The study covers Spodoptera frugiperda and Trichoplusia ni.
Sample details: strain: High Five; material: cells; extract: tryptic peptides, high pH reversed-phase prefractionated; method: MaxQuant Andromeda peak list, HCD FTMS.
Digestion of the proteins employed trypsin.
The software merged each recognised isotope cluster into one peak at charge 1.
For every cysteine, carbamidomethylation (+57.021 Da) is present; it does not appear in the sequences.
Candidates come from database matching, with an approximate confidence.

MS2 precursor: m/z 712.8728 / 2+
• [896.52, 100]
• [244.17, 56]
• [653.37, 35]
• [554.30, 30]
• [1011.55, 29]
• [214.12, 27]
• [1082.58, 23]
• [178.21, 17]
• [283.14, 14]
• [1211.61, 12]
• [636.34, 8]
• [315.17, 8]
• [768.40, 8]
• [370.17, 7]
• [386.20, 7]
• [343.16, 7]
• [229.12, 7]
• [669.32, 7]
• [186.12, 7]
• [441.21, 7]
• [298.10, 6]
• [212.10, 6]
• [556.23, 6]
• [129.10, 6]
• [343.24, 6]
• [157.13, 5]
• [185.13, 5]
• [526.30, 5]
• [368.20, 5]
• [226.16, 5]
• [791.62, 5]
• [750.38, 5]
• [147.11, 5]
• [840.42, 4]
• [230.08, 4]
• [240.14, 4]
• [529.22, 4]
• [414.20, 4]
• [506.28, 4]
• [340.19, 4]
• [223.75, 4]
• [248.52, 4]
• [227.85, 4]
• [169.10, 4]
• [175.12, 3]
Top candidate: GGVEADPNASALVPK
Assignment confidence: 99%
PTMs: none
Theoretical neutral mass: 1423.7307 Da
Explained intensity: 71%
Bond coverage: 7 of 14
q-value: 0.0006
Protein match: Oxysterol-binding protein 1 isoform X1 (LOC113496964, A0A7E5VVM3)
Taxon: Trichoplusia ni
Assigned peaks: y1-H2O (129.10); y1 (147.11); int AL-CO (157.13); int AL (185.13); a3 (186.12); int PN (212.10); b3 (214.12); y2-H2O (226.16); int VE (229.12); y2 (244.17); int PNA (283.14); a4 (315.17); b4 (343.16); y3 (343.24); int PNAS (370.17); a5 (386.20); b5 (414.20); int PNASA (441.21); y10++ (506.28); int PNASAL (554.30); y9 (896.52); y10 (1011.55); y11 (1082.58)